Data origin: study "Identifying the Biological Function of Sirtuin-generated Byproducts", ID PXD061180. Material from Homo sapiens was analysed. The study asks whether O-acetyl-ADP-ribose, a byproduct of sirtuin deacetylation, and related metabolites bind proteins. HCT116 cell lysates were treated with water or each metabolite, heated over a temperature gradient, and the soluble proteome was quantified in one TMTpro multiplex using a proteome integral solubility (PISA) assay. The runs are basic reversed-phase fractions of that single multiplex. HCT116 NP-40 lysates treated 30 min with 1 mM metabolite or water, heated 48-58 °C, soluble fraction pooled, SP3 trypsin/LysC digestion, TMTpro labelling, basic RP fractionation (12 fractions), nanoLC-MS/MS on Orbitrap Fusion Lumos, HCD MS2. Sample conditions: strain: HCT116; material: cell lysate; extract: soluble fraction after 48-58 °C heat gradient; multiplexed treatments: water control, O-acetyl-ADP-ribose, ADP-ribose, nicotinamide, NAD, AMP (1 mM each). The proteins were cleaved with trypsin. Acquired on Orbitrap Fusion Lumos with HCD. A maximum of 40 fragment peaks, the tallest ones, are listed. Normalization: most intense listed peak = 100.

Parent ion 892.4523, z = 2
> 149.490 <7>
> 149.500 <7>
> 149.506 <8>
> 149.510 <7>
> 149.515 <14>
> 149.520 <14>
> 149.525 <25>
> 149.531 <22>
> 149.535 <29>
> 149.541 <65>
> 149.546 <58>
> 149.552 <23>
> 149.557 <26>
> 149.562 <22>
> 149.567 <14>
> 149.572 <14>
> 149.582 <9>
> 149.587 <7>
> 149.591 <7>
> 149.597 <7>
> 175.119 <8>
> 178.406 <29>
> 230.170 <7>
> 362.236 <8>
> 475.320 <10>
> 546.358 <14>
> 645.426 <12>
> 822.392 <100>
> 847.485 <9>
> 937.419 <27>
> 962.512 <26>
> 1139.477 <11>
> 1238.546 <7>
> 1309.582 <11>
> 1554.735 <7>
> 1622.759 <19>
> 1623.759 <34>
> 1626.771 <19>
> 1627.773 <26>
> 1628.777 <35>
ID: (tmtpro)-GLAVSDN(deam)GPC(cam)LGYR - 99%
Modified residues: a TMTpro tag on the N-terminus, deamidation on N7 and carbamidomethylation on C10
Formula: C70[13C]7H123N19[15N]2O25S
Monoisotopic mass: 1782.8895 Da
Precursor error: +0.3 ppm
Explained intensity: 30%
Bond coverage: 7 of 13
From protein: Long-chain-fatty-acid--CoA ligase 5 (ACSL5, Q9ULC5)
Organism: Homo sapiens
Observed mass: 1782.890 Da
Peak identities:
175.119: y1
362.236: b1
475.320: b2
546.358: b3
645.426: b4
822.392: y7
847.485: b6
937.419: y8
962.512: b7
1139.477: y10
1238.546: y11
1309.582: y12